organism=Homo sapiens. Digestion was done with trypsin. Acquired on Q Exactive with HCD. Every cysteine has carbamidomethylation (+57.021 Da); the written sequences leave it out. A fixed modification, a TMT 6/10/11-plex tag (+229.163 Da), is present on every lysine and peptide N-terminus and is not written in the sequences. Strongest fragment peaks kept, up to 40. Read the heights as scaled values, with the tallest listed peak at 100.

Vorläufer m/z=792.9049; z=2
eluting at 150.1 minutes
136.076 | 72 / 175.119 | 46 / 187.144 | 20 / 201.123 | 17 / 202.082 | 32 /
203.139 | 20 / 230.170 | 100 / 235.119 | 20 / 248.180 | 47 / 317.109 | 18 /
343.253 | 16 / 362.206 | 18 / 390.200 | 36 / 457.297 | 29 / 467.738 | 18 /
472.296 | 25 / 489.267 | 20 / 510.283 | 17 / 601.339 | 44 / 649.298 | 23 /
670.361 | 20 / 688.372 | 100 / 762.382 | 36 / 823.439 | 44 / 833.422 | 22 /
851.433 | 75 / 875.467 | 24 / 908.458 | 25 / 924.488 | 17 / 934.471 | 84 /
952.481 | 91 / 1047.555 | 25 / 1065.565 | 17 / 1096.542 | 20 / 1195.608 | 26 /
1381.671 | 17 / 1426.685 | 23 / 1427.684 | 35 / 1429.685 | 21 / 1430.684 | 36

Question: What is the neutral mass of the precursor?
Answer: Neutral mass: 1583.795 Da; formula: (m/z − 1.00728) × 2.

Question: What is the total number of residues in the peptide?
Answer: It contains 11 residues.

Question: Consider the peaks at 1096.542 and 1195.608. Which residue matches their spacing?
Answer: A residue mass of 99.068, that of valine (V), matches the observed gap of 99.066.

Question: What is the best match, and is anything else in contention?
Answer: CVCLLTAFSER, probability 99%

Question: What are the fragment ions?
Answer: 175.12 = y(1), 230.17 = whole tag, 362.21 = a(1), 390.20 = b(1), 489.27 = b(2), 649.30 = b(3), 762.38 = b(4), 875.47 = b(5), 1047.56 = b(7), 1096.54 = y(9), 1195.61 = y(10)

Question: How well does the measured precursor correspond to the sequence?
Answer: The error is -3.2 ppm relative to the theoretical m/z of 792.9074.

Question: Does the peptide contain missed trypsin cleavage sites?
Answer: No missed cleavages.

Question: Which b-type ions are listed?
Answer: b1, b2, b3, b4, b5 and b7.

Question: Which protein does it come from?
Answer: Spermatogenesis-associated protein 20 (SPATA20, Q8TB22), residues 669 to 679.